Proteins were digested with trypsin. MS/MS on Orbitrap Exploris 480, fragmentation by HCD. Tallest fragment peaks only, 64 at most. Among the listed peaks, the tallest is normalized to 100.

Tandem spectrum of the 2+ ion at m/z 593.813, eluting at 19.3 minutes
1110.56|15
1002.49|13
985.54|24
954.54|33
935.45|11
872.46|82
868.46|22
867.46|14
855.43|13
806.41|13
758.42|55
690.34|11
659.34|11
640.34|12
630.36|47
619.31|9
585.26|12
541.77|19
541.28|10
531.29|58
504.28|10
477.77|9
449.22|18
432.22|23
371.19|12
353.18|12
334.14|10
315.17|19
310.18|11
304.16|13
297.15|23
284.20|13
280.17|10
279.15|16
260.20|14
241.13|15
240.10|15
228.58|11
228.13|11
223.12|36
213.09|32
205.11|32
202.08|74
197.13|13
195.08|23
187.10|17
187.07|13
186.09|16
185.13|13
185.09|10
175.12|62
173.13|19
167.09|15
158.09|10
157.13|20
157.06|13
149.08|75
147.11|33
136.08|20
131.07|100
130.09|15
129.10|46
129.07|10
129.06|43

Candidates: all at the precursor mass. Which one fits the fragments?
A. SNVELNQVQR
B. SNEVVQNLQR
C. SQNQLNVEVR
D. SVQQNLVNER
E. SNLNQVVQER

E, sequence SNLNQVVQER.

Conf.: 99%
Fragment matches: y1-NH3 at 158.09, y1 at 175.12, b2 at 202.08, b3-H2O at 297.15, y2 at 304.16, b3 at 315.17, y3 at 432.22, y4 at 531.29, y5 at 630.36, y6 at 758.42, y7-NH3 at 855.43, y7 at 872.46, y8 at 985.54